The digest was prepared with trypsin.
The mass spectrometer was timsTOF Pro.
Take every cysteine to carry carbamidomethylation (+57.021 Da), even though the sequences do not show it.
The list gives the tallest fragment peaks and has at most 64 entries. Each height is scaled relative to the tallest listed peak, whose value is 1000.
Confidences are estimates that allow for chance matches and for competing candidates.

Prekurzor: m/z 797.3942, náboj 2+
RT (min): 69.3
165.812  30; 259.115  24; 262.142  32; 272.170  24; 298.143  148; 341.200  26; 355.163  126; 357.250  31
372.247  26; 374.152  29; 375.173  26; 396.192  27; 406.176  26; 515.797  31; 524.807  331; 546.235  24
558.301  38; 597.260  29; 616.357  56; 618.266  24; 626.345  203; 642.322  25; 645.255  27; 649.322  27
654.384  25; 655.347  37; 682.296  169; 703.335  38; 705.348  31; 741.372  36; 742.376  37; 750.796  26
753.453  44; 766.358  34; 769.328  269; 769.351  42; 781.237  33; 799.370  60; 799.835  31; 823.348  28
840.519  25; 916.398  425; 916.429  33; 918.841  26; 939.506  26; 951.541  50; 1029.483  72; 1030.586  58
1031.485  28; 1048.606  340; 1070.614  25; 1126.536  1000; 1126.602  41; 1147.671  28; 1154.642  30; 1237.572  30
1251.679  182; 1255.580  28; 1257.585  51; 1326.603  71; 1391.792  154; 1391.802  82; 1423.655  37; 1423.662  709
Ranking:
  GIPAEPLFSSYCPR: high
Mods: only the fixed ones
Formula: C72H108N18O21S
Intensity explained: 49%
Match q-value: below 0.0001
From protein: Beta-hexosaminidase (hexb, A0A8D0AI13)
Location: 533-546
Order not fixed by the main ion series: G1-I2, S10-C12, P13-R14
Assigned peaks: y9 1126.536, y12 1423.662, y7 916.398, y6 769.328, y5 682.296, y8 1029.483, y11 1326.603, y12-18^2 703.335, int. PAEPLF 655.347, y10-18 1237.572, y10 1255.580, y2 272.170